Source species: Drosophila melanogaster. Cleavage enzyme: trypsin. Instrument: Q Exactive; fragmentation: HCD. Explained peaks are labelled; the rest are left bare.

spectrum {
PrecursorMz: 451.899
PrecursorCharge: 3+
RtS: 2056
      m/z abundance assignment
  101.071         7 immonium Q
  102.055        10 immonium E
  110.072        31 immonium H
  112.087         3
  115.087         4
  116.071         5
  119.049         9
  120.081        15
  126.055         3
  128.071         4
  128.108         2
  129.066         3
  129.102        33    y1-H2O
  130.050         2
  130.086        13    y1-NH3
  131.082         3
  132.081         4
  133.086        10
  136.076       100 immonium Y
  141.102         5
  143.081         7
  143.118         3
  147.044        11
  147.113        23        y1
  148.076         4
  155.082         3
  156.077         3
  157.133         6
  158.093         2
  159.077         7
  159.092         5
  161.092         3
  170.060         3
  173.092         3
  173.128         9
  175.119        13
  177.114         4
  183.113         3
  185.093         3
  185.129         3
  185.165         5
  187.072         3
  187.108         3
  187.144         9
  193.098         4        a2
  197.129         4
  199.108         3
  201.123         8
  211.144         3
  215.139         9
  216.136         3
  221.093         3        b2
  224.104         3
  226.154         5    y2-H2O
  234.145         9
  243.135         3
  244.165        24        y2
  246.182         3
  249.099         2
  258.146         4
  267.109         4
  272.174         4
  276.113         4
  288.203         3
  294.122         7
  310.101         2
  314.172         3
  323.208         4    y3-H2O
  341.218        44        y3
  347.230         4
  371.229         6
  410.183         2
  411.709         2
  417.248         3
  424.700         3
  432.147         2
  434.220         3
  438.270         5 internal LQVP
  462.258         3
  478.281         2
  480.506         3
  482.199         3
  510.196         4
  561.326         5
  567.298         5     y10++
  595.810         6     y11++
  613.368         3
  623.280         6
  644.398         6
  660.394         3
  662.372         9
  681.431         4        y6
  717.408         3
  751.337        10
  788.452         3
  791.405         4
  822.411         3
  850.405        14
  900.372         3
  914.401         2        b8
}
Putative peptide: YGGEEHLQVPPK
Est. probability: 0.99
Molecular formula: C61H92N16O19
Intensity explained: 46%
Bonds covered: 7 of 11
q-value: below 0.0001
Source protein: Pre-mRNA-splicing factor Slu7 (Slu7, Q9VAQ7)
Position in protein: 347-358
Organism: Drosophila melanogaster
Precursor neutral mass: 1352.675 Da
Order not fixed by the main ion series: G3-H6, L7-Q8